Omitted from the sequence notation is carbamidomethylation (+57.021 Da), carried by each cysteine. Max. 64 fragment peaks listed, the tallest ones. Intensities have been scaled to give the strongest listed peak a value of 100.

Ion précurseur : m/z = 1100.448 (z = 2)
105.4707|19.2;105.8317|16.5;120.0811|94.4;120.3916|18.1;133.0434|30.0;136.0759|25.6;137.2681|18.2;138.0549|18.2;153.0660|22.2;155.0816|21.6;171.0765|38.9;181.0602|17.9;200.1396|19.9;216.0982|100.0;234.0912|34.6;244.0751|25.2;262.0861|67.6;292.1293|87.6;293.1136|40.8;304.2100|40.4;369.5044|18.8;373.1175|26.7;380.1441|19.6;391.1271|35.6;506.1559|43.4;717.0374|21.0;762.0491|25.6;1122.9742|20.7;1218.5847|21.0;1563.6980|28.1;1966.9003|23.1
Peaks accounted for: 1218.5847 [y9], 1563.6980 [y12], 262.0861 [b2], 391.1271 [b3], 506.1559 [b4], 292.1293 [y2-H2O], 293.1136 [y2-NH3], 380.1441 [y3-NH3], 244.0751 [b2-H2O], 373.1175 [b3-H2O], 133.0434 [a1], 234.0912 [a2], 216.0982 [int. SQ], 120.0811 [immonium F], 136.0759 [immonium Y]
Peptide candidates:
- CTEDMTEDELREFFSQY	highly likely, 90%
Monoisotopic mass: 2198.8773 Da | Backbone bonds with an ion: 5 of 16 | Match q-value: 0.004 | Protein match: TAR DNA-binding protein 43 (TARDBP, Q13148) | Location: 198-214 | Cleavage: one end was not made by the enzyme | Residues whose order the peaks leave open: C1-T2, T6-D8, E9-Y17

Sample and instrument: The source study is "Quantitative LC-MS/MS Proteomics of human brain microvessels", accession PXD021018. The analysed material came from Homo sapiens. The sample: material: brain microvessels; extract: tryptic peptides (FASP). The protein sample was treated with trypsin for digestion. Fragmentation was carried out by HCD, with Q Exactive HF as the instrument.